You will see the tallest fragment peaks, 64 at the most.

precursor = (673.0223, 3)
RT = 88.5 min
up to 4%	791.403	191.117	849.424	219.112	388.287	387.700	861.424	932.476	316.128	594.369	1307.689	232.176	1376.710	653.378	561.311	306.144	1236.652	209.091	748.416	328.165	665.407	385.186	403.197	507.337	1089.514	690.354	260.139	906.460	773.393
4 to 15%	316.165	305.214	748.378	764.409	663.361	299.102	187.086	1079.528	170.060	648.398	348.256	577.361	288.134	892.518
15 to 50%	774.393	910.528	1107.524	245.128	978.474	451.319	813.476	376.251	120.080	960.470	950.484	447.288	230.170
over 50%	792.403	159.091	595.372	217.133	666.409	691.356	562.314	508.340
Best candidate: (+304.21)-AADETWEPFASGK(+304.21) - very high, 99%
Modified residues: a TMTpro tag on the N-terminus and a TMTpro tag on K13 | Precursor error: +0.1 ppm | Explained intensity: 90% | Cleavages seen: 12 of 12 | Protein match: Transthyretin (TTR, O46375) | Organism: Bos taurus | Order not shown by the fragments: none
Assignments: [(792.403, "b5"), (159.091, "imm. W"), (595.372, "y3"), (217.133, "internal-PF-CO"), (666.409, "y4"), (691.356, "b4"), (562.314, "b3"), (508.340, "y2"), (774.393, "b5-H2O"), (910.528, "y6"), (1107.524, "b7"), (245.128, "internal-PF"), (978.474, "b6"), (451.319, "y1"), (813.476, "y5"), (376.251, "b1"), (120.080, "imm. F"), (960.470, "b6-H2O"), (950.484, "a6"), (447.288, "b2"), (316.165, "internal-PFA"), (305.214, "whole tag"), (764.409, "a5"), (663.361, "a4"), (1079.528, "a7"), (648.398, "y4-H2O"), (348.256, "a1"), (577.361, "y3-H2O"), (288.134, "internal-TW"), (892.518, "y6-H2O"), (191.117, "internal-FA-CO"), (219.112, "internal-FA"), (316.128, "internal-WE"), (306.144, "internal-FAS"), (403.197, "internal-PFAS"), (1089.514, "b7-H2O"), (260.139, "internal-TW-CO")]

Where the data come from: organism=Mus musculus. Protease used: trypsin. Instrument for these spectra: Orbitrap Fusion Lumos.